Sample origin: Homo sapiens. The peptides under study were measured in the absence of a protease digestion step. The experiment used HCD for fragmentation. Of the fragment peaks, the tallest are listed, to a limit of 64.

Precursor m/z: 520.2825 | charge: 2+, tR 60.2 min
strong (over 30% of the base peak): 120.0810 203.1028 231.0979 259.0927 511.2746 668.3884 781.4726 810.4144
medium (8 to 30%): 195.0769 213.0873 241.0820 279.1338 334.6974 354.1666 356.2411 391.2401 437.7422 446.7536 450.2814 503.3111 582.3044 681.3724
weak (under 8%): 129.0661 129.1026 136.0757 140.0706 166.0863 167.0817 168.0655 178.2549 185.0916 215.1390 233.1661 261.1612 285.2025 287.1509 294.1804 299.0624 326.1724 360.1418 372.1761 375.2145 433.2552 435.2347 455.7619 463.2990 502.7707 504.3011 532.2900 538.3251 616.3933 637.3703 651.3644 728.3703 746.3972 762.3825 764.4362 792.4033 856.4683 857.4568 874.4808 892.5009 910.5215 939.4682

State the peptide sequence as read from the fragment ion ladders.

Precursor at m/z 520.2825 and 2+, hence neutral mass 1038.550 Da.

y-ion series, C-terminus onward, starting at 19.018 (water plus a proton):
y1 166.0863: +147.0685 = F
y2 294.1804: +128.0941 = K
y3 450.2814: +156.1010 = R
y5 668.3884: +218.1070 = a gap that fits A + F (order open)
y6 781.4726: +113.0842 = L/I
y7 910.5215: +129.0489 = E
Taking the last y ion from MH+ leaves 129.04 = E

b series, reading in from the N-terminus, initial value a proton (1.007):
b2 259.0927: +258.0854 = tentatively E + E
b3 372.1761: +113.0834 = L/I
b 874.4808: +502.3047 = an unassigned stretch
How far from the last b ion to MH+ minus water? 147.07 = F

Reading, N- to C-terminus: EEL[218.1070 Da]RKF (unresolved stretches are given as masses). L stands for leucine or isoleucine, which have the same mass.

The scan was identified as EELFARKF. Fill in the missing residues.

Gap 218.1070 -> FA (218.106)
Whole peptide: calculated 1038.550 Da, measured 1038.550.

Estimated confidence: almost certain, 99%
Fragment matches: 120.08 immonium F; 166.09 y_1; 231.10 a_2; 241.08 b_2-H2O; 259.09 b_2; 261.16 y_4++; 285.20 int RK; 294.18 y_2; 334.70 y_5++; 354.17 b_3-H2O; 356.24 int ARK; 372.18 b_3; 375.21 int FAR; 391.24 y_6++; 433.26 y_3-NH3; 437.74 b_7++; 446.75 y_7-H2O++; 450.28 y_3; 455.76 y_7++; 503.31 y_4-H2O; 511.27 p-H2O++; 651.36 y_5-NH3; 668.39 y_5; 728.37 b_6-H2O; 764.44 y_6-NH3; 781.47 y_6; 856.47 b_7-H2O; 857.46 b_7-NH3; 874.48 b_7; 892.50 y_7-H2O; 910.52 y_7